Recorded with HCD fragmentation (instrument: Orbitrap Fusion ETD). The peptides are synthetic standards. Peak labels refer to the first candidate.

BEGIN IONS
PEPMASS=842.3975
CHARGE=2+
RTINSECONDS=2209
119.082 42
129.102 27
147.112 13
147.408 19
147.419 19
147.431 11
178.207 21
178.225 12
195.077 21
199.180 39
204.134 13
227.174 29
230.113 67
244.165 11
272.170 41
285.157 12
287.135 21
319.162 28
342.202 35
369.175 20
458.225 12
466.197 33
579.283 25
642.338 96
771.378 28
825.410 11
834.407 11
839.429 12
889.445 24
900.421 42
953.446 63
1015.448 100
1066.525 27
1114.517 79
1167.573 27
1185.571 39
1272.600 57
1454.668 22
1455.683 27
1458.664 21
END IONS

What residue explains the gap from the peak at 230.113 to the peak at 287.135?
The spacing comes out at 57.022. That corresponds to glycine (G), residue mass 57.021.

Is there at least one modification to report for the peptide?
Yes, the peptide bears carbamidomethylation on C9 and oxidation on M12.

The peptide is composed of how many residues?
It has 15 residues.

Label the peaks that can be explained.
129.102,y1-H2O
147.112,y1
204.134,y2
230.113,b2
287.135,b3
319.162,y3
466.197,y4
579.283,y5
889.445,y8-CH4SO
953.446,y8
1066.525,y9
1167.573,y10
1454.668,y13
1455.683,y13 M+1

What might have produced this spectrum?
TQGTETITC(cam)ILM(ox)DGK
Reliability: 0.99

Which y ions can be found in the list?
y1, y2, y3, y4, y5, y8, y9, y10 and y13.

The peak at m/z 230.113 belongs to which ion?
m/z 230.113 corresponds to b2, i.e. the first 2 residues (TQ), charge 1+.

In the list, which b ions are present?
b2 and b3.

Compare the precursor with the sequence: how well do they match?
Against the calculated m/z of 842.4000, the error is -3.0 ppm.